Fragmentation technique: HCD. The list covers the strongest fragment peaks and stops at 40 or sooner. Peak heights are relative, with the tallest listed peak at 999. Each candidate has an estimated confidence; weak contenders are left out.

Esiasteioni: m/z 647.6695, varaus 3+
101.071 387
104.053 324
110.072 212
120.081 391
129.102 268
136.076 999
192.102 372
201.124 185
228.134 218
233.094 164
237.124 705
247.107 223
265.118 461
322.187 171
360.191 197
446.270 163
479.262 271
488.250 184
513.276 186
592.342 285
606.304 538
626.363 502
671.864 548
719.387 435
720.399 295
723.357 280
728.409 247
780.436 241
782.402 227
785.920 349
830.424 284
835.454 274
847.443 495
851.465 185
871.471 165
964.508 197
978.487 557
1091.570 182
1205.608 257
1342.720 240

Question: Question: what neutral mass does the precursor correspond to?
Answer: With 1.00728 as the proton mass, (m/z − 1.00728) × 3 = 1939.987 Da.

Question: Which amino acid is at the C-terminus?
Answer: N, asparagine.

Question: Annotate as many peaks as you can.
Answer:
446.270 → y4
606.304 → y5 +C[Carbamidomethyl]
719.387 → y6 +I
360.191 → y6++
847.443 → y7 +Q
978.487 → y8 +M
1091.570 → y9 +L
1205.608 → y10 +N
782.402 → y14++
265.118 → b2 +YT
830.424 → y7-NH3
247.107 → b2-H2O
237.124 → a2
201.124 → int IS
228.134 → int LN
101.071 → Q immonium
104.053 → M immonium
136.076 → Y immonium

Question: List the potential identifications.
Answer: YTISSALNLMQIC[Carbamidomethyl]KGKN
Estimated probability: 99%
Other candidates: none found